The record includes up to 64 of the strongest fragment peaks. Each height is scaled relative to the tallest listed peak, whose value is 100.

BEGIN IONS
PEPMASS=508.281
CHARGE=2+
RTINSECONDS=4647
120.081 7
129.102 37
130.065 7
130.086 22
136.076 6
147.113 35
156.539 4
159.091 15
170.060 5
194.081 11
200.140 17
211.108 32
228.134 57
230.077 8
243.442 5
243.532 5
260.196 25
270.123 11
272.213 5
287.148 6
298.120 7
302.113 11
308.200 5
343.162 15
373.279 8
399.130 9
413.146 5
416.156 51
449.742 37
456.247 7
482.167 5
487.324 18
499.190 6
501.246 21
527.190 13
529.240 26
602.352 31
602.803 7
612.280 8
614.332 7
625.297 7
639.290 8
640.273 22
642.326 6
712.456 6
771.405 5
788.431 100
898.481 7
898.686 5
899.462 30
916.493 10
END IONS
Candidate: VQWDNILK, 99%
Modifications: none | Share of listed intensity explained: 76% | Taxon: Trichoplusia ni | Stretches of unproven order: none
Assigned peaks:
mz,ion
788.43,y6
228.13,b2
416.16,WDN internal
129.10,y1-H2O
449.74,y7-H2O 2+
147.11,y1
211.11,b2-NH3
602.35,y5
899.46,y7-NH3
529.24,b4
260.20,y2
130.09,y1-NH3
501.25,a4
487.32,y4
200.14,a2
159.09,immonium W
343.16,DNI internal
302.11,WD internal
916.49,y7
373.28,y3
230.08,DN internal
456.25,DNIL internal
898.48,y7-H2O
771.41,y6-NH3

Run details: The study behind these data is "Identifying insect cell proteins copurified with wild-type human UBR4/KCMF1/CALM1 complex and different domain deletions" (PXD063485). Taxonomy: Trichoplusia ni. Recorded for this sample: strain: High Five cells; material: purified recombinant human UBR4/KCMF1/CALM1 complex with copurified insect proteins; extract: HisTrap affinity and size-exclusion purification. Digestion: trypsin. Which instrument and fragmentation? Orbitrap Exploris 480 and HCD.